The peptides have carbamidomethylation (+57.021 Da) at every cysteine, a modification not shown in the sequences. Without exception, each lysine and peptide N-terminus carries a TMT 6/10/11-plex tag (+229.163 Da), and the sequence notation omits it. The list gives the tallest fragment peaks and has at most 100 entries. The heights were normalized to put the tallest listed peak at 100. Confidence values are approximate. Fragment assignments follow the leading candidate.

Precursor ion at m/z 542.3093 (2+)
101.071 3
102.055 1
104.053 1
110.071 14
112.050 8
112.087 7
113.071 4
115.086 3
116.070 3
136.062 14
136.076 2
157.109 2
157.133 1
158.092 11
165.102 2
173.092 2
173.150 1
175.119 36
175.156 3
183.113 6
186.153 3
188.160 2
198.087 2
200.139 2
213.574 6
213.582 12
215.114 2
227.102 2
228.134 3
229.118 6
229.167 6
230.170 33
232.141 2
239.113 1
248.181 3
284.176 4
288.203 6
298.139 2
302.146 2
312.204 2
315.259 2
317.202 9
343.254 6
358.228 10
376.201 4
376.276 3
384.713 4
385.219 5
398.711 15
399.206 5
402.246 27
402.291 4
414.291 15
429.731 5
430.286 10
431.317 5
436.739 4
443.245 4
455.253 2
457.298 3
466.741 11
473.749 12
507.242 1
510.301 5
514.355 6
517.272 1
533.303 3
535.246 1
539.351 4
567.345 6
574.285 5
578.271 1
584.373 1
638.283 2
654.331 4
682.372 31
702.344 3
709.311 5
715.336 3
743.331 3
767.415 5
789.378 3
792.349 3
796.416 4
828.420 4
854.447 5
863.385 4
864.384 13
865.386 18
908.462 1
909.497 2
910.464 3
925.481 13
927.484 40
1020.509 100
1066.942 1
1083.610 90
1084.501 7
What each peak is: 110.07 is immonium H | 112.09 is immonium R-17 | 157.11 is y(1)-18 | 158.09 is y(1)-17 | 175.12 is y(1) | 230.17 is tag ion | 288.20 is y(2) | 317.20 is b(1) | 385.22 is y(3)-17 | 398.71 is b(5)^2+ | 402.25 is y(3) | 402.29 is a(2) | 430.29 is b(2) | 455.25 is b(6)^2+ | 517.27 is y(4) | 533.30 is parent-18^2+ | 539.35 is a(3) | 567.35 is b(3) | 654.33 is y(5) | 682.37 is b(4) | 767.42 is y(6) | 796.42 is b(5) | 909.50 is b(6) | 1083.61 is parent
Call: SLHDNLR
Est. probability: 98%
Alternative assignments: none in contention
Molecular formula: C43[13C]4H79N14[15N]O14; Calculated monoisotopic mass: 1082.6035 Da; Intensity explained: 42%; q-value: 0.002; Source protein: Glutamyl-tRNA(Gln) amidotransferase subunit B, mitochondrial (GATB, O75879); Residues: 197-203; Taxon: Homo sapiens; Measured neutral mass: 1082.604 Da; Residues the ladder does not order: none

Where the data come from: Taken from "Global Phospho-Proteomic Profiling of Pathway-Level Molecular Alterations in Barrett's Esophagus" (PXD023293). Sample origin: Homo sapiens. The sample: material: esophageal biopsy; multiplexed: Barrett's esophagus, paired adjacent normal and non-Barrett's control biopsies. The enzyme used for digestion was trypsin. Instrument | Q Exactive HF-X. Processing: isotope clusters collapsed and converted to charge 1; other peaks left as measured.